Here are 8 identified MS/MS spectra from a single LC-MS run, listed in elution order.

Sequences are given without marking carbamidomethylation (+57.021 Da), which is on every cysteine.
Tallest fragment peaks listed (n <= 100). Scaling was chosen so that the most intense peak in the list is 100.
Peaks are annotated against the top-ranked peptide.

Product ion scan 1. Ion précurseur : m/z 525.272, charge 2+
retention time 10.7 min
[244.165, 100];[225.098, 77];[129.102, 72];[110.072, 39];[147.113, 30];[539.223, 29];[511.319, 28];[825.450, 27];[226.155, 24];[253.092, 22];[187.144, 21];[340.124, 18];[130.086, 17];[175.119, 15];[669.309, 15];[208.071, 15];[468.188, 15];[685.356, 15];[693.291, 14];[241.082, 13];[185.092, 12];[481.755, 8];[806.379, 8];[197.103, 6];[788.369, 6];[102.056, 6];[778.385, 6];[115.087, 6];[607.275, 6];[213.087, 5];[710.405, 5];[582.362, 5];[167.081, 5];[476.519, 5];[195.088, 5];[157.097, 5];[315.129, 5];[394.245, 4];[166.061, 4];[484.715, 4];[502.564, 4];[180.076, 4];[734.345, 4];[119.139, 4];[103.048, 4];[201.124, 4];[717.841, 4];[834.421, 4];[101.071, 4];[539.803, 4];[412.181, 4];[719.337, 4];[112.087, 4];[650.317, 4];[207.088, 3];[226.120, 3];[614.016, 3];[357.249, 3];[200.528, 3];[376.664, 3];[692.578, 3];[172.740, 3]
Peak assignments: y1 +K (147.113), y2 +P (244.165), y3 +L (357.249), y5 +PG (511.319), y6 +A (582.362), y8 +DQ (825.450), y9^2 +H (481.755), b2 +SH (225.098), b3 +D (340.124), b4 +Q (468.188), b5 +A (539.223), b7 +PG (693.291), b8 +L (806.379), y1-H2O (129.102), y1-NH3 (130.086), y2-H2O (226.155), b2-H2O (207.088), b8-H2O (788.369), a2 (197.103), a8 (778.385), APG internal (226.120), HD internal (253.092), DQA internal (315.129), DQAP internal (412.181), imm. Q (101.071), imm. H (110.072)
Assignment: SHDQAPGLPK (99%)
Theoretical neutral mass: 1048.5302 Da | From protein: EF-hand domain-containing family member B (EFHB, Q8N7U6) | Order not shown by the fragments: P6-G7

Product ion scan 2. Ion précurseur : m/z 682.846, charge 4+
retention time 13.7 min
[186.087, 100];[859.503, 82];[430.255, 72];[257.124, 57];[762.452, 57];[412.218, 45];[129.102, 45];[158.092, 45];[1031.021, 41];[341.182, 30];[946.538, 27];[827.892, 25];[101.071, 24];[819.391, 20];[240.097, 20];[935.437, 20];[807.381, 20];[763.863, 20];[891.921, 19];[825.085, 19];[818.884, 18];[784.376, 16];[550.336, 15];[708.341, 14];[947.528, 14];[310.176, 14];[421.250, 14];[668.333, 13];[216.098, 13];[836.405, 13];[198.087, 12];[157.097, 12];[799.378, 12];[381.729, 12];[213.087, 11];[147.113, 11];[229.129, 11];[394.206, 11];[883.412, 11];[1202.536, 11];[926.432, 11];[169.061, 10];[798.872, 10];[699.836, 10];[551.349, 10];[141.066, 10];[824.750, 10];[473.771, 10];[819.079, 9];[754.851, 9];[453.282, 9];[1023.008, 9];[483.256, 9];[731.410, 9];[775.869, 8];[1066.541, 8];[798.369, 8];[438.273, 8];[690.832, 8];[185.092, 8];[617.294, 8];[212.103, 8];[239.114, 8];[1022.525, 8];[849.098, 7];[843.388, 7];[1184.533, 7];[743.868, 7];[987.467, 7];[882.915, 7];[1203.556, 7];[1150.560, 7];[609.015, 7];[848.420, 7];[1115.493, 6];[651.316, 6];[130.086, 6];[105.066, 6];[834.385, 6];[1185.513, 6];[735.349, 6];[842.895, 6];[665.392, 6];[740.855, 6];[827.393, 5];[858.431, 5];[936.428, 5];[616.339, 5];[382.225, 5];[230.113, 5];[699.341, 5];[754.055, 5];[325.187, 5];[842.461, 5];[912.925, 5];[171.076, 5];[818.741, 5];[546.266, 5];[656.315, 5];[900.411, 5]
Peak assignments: y1 +K (147.113), y2 +Y (310.176), y3 +K (438.273), y5 +NL (665.392), y6 +P (762.452), y6^2 (381.729), y7 +P (859.503), y7^2 (430.255), y8 +S (946.538), y8^2 (473.771), y20^2 (1031.021), y21^2 +A (1066.541), y22^3 +K (754.055), y24^3 +PD (824.750), b2 +NA (186.087), b3 +A (257.124), b7 (668.333), b16^2 (740.855), b17^2 +S (784.376), b18^2 +S (827.892), b19^2 +Q (891.921), b20^2 +S (935.437), b21^3 +P (656.315), y1-H2O (129.102), y1-NH3 (130.086), b2-NH3 (169.061), b3-H2O (239.114), b3-NH3 (240.097), b17-NH3^2 (775.869), b18-H2O^2 (818.884), b19-H2O^2 (882.915), b19-NH3^2 (883.412), b20-H2O^2 (926.432), a2 (158.092), a3 (229.129), SP-CO internal (157.097), SP internal (185.092), SQ-H2O internal (198.087), PN internal (212.103), PD internal (213.087), SQ internal (216.098), PNL internal (325.187), PDK internal (341.182), APDK internal (412.218), PNLK internal (453.282), PPNLK internal (550.336), imm. Q (101.071), b18-H2O^2 isotope (819.391), y24^3 isotope (825.085)
Assignment: NAAPDKAPGSGDRVSGSSQSPPNLKYK (99%)
Theoretical neutral mass: 2727.3576 Da | From protein: A-kinase anchor protein 3 (AKAP3, O75969) | Order not shown by the fragments: N1-A2, P4-D5, P8-G16, N23-L24

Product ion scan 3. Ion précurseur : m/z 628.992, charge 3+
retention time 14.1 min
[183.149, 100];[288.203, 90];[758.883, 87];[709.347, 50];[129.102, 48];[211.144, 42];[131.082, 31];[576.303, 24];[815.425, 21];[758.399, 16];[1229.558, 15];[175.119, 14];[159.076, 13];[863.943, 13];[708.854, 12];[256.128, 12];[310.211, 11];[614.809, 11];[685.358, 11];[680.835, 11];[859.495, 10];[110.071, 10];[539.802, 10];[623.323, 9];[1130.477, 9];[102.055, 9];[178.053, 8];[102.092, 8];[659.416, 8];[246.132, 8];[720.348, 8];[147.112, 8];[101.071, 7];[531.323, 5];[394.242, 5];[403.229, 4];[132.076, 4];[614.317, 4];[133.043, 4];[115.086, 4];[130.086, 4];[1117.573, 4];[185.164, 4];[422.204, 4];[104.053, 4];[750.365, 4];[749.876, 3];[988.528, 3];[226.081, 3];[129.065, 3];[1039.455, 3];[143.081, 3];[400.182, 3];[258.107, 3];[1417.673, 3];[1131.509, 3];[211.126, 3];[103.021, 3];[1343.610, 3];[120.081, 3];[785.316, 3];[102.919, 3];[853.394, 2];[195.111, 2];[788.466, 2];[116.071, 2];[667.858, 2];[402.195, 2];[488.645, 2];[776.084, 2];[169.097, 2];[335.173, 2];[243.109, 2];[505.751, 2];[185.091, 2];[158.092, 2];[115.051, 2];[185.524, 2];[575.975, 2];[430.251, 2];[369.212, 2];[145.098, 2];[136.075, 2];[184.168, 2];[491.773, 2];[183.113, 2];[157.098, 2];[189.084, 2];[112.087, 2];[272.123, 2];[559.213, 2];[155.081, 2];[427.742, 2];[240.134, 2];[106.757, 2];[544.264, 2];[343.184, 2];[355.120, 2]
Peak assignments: y1 +R (175.119), y2 +L (288.203), y3 +D (403.229), y4 +K (531.323), y5 +K (659.416), y6 +E (788.466), y7 +A (859.495), y7^2 (430.251), y8 +Q[+0.9840] (988.528), y9 +E (1117.573), y10^2 +Q (623.323), y11^2 +D (680.835), y12 +G (1417.673), y12^2 (709.347), y13^2 +V (758.883), y14^2 +I (815.425), y15^2 +P (863.943), y15^3 (576.303), b2 +SA (159.076), b3 +P (256.128), b4 +I (369.212), y1-NH3 (158.092), y10-H2O^2 (614.317), y10-NH3^2 (614.809), y13-H2O^2 (749.876), b8-H2O (750.365), a2 (131.082), VG-CO internal (129.102), VG internal (157.098), AP internal (169.097), PI-CO internal (183.149), PI internal (211.144), QE internal (258.107), VGD internal (272.123), PIV internal (310.211), VGDQ internal (400.182), imm. Q (101.071), imm. E (102.055), imm. R-NH3 (112.087)
Assignment: SAPIVGDQEQ[+0.9840]AEKKDLR (95%)
Theoretical neutral mass: 1883.9589 Da | From protein: A-kinase anchor protein 3 (AKAP3, O75969) | Order not shown by the fragments: S1-A2

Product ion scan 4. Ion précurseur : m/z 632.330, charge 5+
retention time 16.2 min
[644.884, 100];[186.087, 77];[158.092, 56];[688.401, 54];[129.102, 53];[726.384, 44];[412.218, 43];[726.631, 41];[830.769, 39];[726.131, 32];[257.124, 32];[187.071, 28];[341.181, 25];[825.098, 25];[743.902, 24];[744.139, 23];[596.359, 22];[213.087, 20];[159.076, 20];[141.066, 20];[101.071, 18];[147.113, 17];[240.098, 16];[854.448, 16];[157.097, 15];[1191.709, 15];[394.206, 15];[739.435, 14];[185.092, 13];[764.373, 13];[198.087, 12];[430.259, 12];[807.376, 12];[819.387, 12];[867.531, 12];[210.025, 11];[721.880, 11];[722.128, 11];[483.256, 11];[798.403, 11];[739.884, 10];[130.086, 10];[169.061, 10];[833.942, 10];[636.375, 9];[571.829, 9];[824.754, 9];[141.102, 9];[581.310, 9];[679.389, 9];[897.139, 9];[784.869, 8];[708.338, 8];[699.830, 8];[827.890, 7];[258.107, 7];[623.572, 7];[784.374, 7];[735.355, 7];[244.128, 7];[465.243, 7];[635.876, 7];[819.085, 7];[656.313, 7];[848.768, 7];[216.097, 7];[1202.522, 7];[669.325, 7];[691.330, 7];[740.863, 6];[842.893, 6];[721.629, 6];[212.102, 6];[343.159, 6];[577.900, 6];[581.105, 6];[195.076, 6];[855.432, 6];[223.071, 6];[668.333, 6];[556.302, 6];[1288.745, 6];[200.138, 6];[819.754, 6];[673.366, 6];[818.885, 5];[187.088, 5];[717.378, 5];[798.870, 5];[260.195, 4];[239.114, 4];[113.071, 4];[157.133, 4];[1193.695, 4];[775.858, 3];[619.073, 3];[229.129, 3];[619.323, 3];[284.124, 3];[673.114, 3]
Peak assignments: y1 +K (147.113), y2 +L (260.195), y6 (739.435), y7 +K (867.531), y10 +PNL (1191.709), y10^2 (596.359), y11 +P (1288.745), y11^2 (644.884), y11^3 (430.259), y12^2 +S (688.401), y24^3 (830.769), y25^3 +A (854.448), y26^3 +K (897.139), y28^5 +PD (581.105), b2 +NA (186.087), b3 +A (257.124), b7 (668.333), b16^2 (740.863), b17^2 +S (784.374), b18^2 +S (827.890), b21^3 +QSP (656.313), b24^3 +PNL (764.373), y1-H2O (129.102), y1-NH3 (130.086), y11-H2O^2 (635.876), y11-NH3^2 (636.375), y12-H2O^2 (679.389), b2-NH3 (169.061), b3-H2O (239.114), b3-NH3 (240.098), b17-NH3^2 (775.858), b18-H2O^2 (818.885), b18-NH3^2 (819.387), a2 (158.092), a3 (229.129), SP-CO internal (157.097), SP internal (185.092), SQ-H2O internal (198.087), KA internal (200.138), PN internal (212.102), PD internal (213.087), SQ internal (216.097), DK internal (244.128), APD internal (284.124), PDK internal (341.181), APDK internal (412.218), imm. Q (101.071), y28^5 isotope (581.310), b17^2 isotope (784.869)
Assignment: NAAPDKAPGSGDRVSGSSQSPPNLKYKSTLK (99%)
Theoretical neutral mass: 3156.6164 Da | From protein: A-kinase anchor protein 3 (AKAP3, O75969) | Order not shown by the fragments: N1-A2, P4-D5, P8-G16, P22-L24, Y26-T29

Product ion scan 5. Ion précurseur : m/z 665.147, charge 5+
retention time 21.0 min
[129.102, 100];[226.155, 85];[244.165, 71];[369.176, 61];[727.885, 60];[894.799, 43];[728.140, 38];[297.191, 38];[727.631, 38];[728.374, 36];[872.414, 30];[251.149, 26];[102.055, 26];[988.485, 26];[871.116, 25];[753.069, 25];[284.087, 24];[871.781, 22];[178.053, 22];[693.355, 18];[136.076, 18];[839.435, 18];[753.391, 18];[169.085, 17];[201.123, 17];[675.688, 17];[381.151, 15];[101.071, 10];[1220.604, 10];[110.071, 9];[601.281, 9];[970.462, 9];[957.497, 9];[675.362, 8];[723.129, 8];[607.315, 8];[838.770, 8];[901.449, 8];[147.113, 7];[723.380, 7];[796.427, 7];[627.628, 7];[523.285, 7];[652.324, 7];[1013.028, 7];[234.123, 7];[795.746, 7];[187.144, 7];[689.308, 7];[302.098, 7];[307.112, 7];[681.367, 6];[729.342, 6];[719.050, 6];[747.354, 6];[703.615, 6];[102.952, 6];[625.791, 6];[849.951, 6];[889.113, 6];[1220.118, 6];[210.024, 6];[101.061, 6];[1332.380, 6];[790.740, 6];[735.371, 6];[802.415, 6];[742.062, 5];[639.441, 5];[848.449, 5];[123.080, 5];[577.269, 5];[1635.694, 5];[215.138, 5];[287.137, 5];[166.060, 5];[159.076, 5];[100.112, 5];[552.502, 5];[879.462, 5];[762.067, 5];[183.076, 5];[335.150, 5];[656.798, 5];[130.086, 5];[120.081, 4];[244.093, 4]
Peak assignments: y1 +K (147.113), y2 +P (244.165), y8 (901.449), y9 +S (988.485), y11^2 +PK (607.315), y15^2 (849.951), y17^2 +SK (957.497), y18^3 +Q (681.367), y19^3 +I (719.050), y21^3 +ET (795.746), y22^3 +E (838.770), y23^3 +P (871.116), y24^3 +A (894.799), b3 +EGD (302.098), y1-H2O (129.102), y1-NH3 (130.086), y2-H2O (226.155), y7-H2O (796.427), y18-NH3^2 (1013.028), b3-H2O (284.087), b7-H2O (693.355), a1 (102.055), a2 (159.076), PKA internal (297.191), PKAPE internal (523.285), PKAPEE internal (652.324), imm. Q (101.071)
Assignment: EGDIPKAPEETIQSKKEDLPKSSEEAIQPK (90%)
Theoretical neutral mass: 3320.6987 Da | From protein: Thioredoxin domain-containing protein 2 (TXNDC2, Q86VQ3) | Order not shown by the fragments: E1-D3, I4-K6, E10-T11, S14-K15, K16-L19, P20-K21, S23-Q28

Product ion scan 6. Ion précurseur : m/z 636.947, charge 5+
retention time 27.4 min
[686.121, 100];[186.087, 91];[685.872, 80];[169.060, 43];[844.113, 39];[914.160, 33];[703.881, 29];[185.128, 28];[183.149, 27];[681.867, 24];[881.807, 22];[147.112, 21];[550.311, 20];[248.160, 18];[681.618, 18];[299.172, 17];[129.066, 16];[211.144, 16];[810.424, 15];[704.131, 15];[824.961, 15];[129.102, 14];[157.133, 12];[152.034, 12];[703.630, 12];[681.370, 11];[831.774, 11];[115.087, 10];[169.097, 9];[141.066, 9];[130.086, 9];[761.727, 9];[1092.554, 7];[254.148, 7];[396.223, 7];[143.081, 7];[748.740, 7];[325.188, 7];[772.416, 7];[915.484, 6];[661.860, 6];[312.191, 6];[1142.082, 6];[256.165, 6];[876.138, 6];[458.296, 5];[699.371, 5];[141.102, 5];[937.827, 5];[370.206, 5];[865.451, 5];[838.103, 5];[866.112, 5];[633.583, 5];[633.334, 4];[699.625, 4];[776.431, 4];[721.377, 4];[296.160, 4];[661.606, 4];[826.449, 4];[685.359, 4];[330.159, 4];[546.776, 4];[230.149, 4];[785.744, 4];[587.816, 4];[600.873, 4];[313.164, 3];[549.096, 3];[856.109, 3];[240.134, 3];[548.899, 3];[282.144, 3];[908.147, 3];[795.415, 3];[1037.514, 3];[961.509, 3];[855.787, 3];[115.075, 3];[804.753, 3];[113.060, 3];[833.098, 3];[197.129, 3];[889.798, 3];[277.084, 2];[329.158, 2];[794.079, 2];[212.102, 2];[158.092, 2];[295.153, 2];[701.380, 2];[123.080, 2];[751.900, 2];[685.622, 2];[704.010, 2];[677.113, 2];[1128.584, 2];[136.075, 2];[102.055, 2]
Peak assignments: y1 +K (147.112), y2 +T (248.160), y4 +PL (458.296), y14^2 (776.431), y15^2 +P (824.961), y15^3 (550.311), y20^3 (748.740), y21^3 +A (772.416), y22^3 +N (810.424), y23^3 +T (844.113), y24^3 +L (881.807), y25^3 +P (914.160), y26^3 +A (937.827), y27^3 +A (961.509), b2 +GQ (186.087), b3 +L (299.172), b4 +A (370.206), y1-H2O (129.102), y1-NH3 (130.086), y2-H2O (230.149), y5-H2O^2 (256.165), b2-NH3 (169.060), b3-NH3 (282.144), a2 (158.092), AAP internal (240.134), PLT internal (312.191)
Assignment: GQLAAPLTNASSQRHPPCLSQRPLAAPLTK (90%)
Theoretical neutral mass: 3179.6986 Da | From protein: IQ domain-containing protein N (IQCN, Q9H0B3) | Order not shown by the fragments: G1-Q2, S11-H15, P17-A26, P27-L28

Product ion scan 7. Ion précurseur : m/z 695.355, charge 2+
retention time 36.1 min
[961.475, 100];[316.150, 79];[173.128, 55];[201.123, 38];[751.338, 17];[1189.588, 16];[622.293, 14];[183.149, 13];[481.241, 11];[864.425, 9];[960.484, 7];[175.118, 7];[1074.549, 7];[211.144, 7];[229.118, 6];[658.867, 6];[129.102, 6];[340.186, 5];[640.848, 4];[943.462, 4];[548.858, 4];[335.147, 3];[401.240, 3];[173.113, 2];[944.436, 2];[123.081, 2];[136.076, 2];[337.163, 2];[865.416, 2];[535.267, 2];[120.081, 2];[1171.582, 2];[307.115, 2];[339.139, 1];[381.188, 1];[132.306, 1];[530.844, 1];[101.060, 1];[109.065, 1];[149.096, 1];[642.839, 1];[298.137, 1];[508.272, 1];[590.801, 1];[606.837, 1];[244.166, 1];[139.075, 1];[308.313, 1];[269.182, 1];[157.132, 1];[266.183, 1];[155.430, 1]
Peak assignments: y1 +R (175.118), y2 +C (335.147), y4 +SL (535.267), y5 +S (622.293), y6 +Q[+0.9840] (751.338), y7 +I (864.425), y8 +P (961.475), y8^2 (481.241), y9 +L (1074.549), y10 +D (1189.588), b2 +SI (201.123), b3 +D (316.150), y8-H2O (943.462), y10-H2O (1171.582), y11-H2O^2 (642.839), b3-H2O (298.137), b5-H2O (508.272), a2 (173.128), LP-CO internal (183.149), LP internal (211.144), ID internal (229.118), PIQ[+0.9840] internal (340.186)
Assignment: SIDLPIQ[+0.9840]SSLCR (99%)
Theoretical neutral mass: 1388.6970 Da | From protein: Heat shock 70 kDa protein 4L (HSPA4L, O95757) | Order not shown by the fragments: S1-I2, S9-L10

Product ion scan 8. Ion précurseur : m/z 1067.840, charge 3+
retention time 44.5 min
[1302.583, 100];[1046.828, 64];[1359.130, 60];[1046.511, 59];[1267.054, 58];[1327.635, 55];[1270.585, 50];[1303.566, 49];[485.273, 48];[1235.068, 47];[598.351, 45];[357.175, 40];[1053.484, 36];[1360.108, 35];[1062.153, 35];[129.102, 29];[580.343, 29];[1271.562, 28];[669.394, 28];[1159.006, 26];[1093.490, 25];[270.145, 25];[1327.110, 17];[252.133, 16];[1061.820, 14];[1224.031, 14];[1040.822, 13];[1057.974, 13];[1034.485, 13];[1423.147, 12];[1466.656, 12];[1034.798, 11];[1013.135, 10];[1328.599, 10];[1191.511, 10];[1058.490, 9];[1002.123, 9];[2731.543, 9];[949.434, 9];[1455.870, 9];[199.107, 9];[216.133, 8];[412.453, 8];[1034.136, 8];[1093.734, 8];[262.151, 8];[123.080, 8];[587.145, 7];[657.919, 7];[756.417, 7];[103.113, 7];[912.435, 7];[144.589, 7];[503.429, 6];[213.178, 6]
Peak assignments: y2 +SR (262.151), y19^2 (1057.974), y20^2 +A (1093.490), y21^2 +M (1159.006), y23^2 +SE (1267.054), y24^2 +A (1302.583), y25^2 +I (1359.130), y26^2 +K (1423.147), y27^2 +S (1466.656), b2 +TP (199.107), b3 +A (270.145), b4 +S (357.175), b5 +K (485.273), b6 +I (598.351), b7 +A (669.394), b8 +S (756.417), y25-CH4SO^2 (1327.110), b3-H2O (252.133), b6-H2O (580.343), parent-H2O^3 (1061.820), parent-NH3^3 (1062.153), SK internal (216.133)
Assignment: TPASKIASEMAYEAVELTAAEM[+15.9949]RGTGEESR (90%)
Theoretical neutral mass: 3200.4966 Da | From protein: A-kinase anchor protein 4 (AKAP4, Q5JQC9) | Order not shown by the fragments: T1-P2, Y12-E28, S29-R30

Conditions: Sample origin: Homo sapiens. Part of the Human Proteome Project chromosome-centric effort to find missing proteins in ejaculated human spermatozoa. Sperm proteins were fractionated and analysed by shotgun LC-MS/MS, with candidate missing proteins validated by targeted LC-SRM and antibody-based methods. The sample: material: ejaculated spermatozoa. Enzymatic digestion was performed using trypsin. Ion dissociation was performed by HCD.